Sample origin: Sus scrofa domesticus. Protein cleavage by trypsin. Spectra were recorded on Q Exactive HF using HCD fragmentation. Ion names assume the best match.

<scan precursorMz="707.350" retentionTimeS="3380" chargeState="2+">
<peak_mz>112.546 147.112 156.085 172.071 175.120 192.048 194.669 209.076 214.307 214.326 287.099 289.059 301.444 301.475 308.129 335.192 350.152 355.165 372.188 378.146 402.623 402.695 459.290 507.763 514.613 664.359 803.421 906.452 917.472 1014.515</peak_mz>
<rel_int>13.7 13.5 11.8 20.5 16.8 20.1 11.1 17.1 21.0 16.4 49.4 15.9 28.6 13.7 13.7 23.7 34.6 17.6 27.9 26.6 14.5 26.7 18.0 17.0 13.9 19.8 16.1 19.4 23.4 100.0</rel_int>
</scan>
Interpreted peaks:
1014.52 → y9
287.10 → b4
917.47 → y8
172.07 → b3
459.29 → y4
507.76 → y9++
803.42 → y7
147.11 → y1
Putative IDs:
1. GGGDLPNSQEALQK [near certain]
Modifications: none; Molecular formula: C58H96N18O23; Calculated mass: 1412.6896 Da; Precursor neutral mass: 1412.685 Da; Order not fixed by the main ion series: S8-E10, A11-Q13